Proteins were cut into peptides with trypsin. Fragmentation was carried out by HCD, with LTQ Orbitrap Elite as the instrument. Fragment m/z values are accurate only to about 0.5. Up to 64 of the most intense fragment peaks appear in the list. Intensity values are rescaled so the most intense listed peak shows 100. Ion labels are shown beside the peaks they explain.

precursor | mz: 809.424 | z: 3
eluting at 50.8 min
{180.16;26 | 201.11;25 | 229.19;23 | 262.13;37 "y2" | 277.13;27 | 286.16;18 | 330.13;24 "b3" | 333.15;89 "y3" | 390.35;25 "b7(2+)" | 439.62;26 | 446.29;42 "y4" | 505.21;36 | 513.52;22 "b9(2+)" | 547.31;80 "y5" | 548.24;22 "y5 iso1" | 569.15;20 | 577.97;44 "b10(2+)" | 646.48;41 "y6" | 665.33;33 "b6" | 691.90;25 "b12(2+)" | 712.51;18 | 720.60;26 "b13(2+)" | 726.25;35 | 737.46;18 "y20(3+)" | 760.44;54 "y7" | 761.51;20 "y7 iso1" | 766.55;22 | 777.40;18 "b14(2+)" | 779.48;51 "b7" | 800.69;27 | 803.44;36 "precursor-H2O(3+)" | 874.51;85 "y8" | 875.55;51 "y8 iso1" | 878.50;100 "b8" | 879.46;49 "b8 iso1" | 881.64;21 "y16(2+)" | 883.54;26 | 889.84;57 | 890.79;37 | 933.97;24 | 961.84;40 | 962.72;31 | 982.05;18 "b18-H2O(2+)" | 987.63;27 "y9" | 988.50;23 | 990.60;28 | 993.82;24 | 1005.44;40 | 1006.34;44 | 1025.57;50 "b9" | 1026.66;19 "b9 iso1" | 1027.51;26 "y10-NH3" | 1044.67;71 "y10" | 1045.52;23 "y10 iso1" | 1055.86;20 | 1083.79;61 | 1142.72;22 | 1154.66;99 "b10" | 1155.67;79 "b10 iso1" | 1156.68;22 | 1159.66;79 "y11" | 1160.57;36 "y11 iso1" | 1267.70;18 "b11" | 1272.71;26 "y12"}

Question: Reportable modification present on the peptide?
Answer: No, none to report.

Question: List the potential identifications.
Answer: SEIVHVNVFEIDGLNNVTIADK (confidence 99%)

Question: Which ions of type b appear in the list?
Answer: b3, b6, b7, b8, b9, b10, b11, b12, b13 and b14.

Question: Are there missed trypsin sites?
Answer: No.

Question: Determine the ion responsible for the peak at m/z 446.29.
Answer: m/z 446.29 = y4; the last 4 residues (IADK), charge 1+.

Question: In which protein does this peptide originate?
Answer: Bifunctional protein PyrR (pyrR, B8I768, Ruminiclostridium cellulolyticum), residues 156 to 177.